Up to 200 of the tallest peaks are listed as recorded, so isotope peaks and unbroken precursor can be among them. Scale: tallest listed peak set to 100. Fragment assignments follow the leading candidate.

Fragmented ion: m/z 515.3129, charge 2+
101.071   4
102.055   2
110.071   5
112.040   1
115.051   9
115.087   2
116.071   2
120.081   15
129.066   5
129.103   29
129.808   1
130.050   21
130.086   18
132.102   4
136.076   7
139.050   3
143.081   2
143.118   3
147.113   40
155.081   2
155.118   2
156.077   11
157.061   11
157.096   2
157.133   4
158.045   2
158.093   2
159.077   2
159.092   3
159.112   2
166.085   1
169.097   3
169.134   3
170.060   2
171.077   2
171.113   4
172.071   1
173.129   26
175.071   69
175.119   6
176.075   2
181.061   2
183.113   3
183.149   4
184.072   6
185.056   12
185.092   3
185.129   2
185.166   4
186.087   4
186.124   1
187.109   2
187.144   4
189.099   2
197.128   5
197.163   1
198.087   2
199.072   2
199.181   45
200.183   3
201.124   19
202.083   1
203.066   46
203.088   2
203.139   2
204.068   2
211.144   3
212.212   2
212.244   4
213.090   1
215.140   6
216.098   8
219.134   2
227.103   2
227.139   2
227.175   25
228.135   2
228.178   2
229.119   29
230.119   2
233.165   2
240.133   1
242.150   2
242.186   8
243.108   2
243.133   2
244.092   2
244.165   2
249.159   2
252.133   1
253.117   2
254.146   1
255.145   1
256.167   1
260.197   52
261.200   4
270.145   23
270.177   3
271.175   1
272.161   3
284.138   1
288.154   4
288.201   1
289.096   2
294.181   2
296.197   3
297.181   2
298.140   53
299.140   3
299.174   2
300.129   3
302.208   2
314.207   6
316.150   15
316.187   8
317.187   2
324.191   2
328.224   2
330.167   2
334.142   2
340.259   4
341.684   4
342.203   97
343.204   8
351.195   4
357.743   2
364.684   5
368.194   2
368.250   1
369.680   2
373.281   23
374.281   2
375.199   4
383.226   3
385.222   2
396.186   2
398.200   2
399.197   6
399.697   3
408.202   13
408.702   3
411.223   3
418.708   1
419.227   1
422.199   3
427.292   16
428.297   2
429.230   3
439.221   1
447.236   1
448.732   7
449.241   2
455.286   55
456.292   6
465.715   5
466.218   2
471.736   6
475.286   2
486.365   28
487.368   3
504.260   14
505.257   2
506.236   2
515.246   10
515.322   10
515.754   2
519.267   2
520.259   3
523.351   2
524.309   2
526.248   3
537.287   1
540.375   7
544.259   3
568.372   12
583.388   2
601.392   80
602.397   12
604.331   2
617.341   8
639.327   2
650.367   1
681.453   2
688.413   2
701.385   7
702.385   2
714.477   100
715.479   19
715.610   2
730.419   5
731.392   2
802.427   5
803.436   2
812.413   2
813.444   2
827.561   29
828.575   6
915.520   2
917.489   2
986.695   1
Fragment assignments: y1 at 147.113, y2 at 260.197, y3 at 373.281, y4 at 486.365, y5 at 601.392, y6 at 714.477, y6^2 at 357.743, y7 at 827.561, b2 at 203.066, b3 at 316.150, b4 at 429.230, b5 at 544.259, y1-H2O at 129.103, y1-NH3 at 130.086, y2-H2O at 242.186, b2-H2O at 185.056, b3-H2O at 298.140, b4-H2O at 411.223, b5-H2O at 526.248, a2 at 175.071, a3 at 288.154, int. SL-CO at 173.129, int. SL-H2O at 183.113, int. LI-CO at 199.181, int. SL at 201.124, int. LI at 227.175, int. ID at 229.119, int. SLI-H2O at 296.197, int. SLI at 314.207, int. IIL at 340.259, int. LID at 342.203, int. LIDI at 455.286, a2+i at 176.075, int. LI-CO+i at 200.183, b2+i at 204.068, int. LI+i at 228.178, int. ID+i at 230.119, y2+i at 261.200, b3-H2O+i at 299.140, int. LID+i at 343.204, y3+i at 374.281, int. LIDI+i at 456.292, y4+i at 487.368, y5+i at 602.397, y6+i at 715.479
What it could be:
* DSLIDIILK (0.99)
PTMs: none
Theoretical neutral mass: 1028.6118 Da
Intensity explained: 65%
Bonds covered: 7 of 8
Protein: THO complex subunit HPR1 (HPR1, P17629)
Protein positions: 62-70
Taxon: Saccharomyces cerevisiae
Stretches of unproven order: D1-S2

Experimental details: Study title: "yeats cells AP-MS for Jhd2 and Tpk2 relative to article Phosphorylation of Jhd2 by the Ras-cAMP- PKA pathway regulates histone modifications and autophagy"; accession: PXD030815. The sample originates from Saccharomyces cerevisiae. Conditions of this sample: material: affinity-purified protein complexes from cell lysate; medium: YPD rich medium; time: grown to OD600 1.0; extract: anti-FLAG or IgG bead affinity purification, on-bead trypsin digest. The proteins underwent trypsin digestion. Instrument: Q Exactive HF; fragmentation: HCD.